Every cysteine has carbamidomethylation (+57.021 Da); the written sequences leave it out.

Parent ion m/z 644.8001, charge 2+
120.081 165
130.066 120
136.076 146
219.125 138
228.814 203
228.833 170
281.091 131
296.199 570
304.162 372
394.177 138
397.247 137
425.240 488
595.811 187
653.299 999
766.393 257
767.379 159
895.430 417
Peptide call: S(ph)LLELPHDER
Match probability: 0.99
Lower-ranked matches: -
Modifications: phosphorylation on S1; Chemical formula: C52H86N15O21P; Calculated monoisotopic mass: 1287.5860 Da; Intensity explained: 74%; Cleavages seen: 5 of 9; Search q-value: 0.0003; Neutral mass: 1287.586 Da
What each peak is:
653.299,y5
296.199,b3-H3PO4
425.240,b4-H3PO4
895.430,y7
304.162,y2
766.393,y6
595.811,precursor-H3PO4++
394.177,b3
281.091,b2

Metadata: organism=Caenorhabditis elegans. Sample details: material: whole animals, neuronal proteins labelled by TurboID; genotype: pan-neuronal pkc-1(A160E) gain of function; pan-neuronal TurboID; time: young adult; extract: streptavidin-enriched proteins, phosphopeptides. Enzyme: trypsin. Note that the data were acquired on Q Exactive HF with HCD fragmentation.